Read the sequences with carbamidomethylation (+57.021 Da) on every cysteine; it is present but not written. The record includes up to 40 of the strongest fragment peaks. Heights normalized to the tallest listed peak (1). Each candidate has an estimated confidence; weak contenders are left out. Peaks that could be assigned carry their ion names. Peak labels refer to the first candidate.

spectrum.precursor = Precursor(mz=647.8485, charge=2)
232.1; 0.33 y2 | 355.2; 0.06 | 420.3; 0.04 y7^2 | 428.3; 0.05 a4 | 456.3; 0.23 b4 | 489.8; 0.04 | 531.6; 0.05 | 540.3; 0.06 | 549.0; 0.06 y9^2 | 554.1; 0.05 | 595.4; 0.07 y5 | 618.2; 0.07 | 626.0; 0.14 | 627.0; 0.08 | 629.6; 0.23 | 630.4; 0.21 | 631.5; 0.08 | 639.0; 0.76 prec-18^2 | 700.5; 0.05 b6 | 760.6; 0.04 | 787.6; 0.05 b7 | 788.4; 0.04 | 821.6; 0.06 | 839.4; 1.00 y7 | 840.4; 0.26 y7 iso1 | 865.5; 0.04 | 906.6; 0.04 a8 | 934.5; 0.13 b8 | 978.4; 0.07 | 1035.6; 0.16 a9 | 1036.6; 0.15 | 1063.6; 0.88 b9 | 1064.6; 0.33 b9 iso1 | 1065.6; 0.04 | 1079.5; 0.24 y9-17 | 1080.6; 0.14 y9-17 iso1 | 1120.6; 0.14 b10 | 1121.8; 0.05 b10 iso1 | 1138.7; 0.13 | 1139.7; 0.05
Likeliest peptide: VVTRPFSFEGR
Est. probability: 99%
Calculated mass: 1293.6830 Da | Mass error: -0.4 ppm | Matched intensity: 75% | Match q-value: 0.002

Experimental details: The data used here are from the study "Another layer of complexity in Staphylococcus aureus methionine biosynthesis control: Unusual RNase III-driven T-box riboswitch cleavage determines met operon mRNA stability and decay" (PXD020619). The origin of the sample is Staphylococcus aureus subsp. aureus str. Newman. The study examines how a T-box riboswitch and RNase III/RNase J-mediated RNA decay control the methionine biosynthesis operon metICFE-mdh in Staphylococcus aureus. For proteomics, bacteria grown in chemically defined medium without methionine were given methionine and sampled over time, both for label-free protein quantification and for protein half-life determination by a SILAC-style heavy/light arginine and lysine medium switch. Digestion protease: trypsin. MS2 resolution: low (0.5 m/z tolerance).